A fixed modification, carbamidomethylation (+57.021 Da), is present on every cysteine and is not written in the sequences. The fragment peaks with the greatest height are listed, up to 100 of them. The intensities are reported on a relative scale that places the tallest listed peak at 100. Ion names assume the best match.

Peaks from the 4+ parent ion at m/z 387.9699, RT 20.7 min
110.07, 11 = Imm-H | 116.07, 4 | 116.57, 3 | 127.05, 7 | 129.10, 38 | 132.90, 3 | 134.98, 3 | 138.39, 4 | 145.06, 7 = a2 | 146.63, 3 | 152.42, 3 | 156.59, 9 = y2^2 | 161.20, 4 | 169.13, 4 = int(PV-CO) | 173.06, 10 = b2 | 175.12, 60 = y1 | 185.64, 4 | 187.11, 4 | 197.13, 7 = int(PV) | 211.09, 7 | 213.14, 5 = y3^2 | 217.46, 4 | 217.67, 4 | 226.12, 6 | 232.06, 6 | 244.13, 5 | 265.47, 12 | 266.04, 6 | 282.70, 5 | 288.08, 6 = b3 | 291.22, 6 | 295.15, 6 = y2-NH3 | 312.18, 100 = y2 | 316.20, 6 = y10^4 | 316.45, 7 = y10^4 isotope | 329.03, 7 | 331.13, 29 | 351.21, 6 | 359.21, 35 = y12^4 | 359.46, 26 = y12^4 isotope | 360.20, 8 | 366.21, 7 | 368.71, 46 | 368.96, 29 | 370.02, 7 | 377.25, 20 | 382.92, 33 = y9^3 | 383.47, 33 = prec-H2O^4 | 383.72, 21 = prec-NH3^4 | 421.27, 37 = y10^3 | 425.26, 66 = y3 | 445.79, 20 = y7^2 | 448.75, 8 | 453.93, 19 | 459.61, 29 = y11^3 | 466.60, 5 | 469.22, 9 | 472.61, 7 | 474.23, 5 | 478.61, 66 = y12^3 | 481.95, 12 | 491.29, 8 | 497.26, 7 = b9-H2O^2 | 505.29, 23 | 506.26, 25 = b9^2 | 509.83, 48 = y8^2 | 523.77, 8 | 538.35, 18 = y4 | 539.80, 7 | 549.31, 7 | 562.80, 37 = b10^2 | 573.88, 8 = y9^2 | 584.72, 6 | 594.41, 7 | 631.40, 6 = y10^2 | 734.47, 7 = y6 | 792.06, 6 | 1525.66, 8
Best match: DGDDKKRPVIIHR
Conf.: very strong
Other possibilities: none found
Mods: none
Chemical formula: C66H113N23O20
Calculated mass: 1547.8532 Da
Precursor mass error: -1.8 ppm
Explained intensity: 63%
Backbone bonds with an ion: 11 of 12
Organism: Homo sapiens
Measured neutral mass: 1547.850 Da

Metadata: The sample originates from Homo sapiens. Digestion of the proteins employed trypsin. Fragmentation = HCD.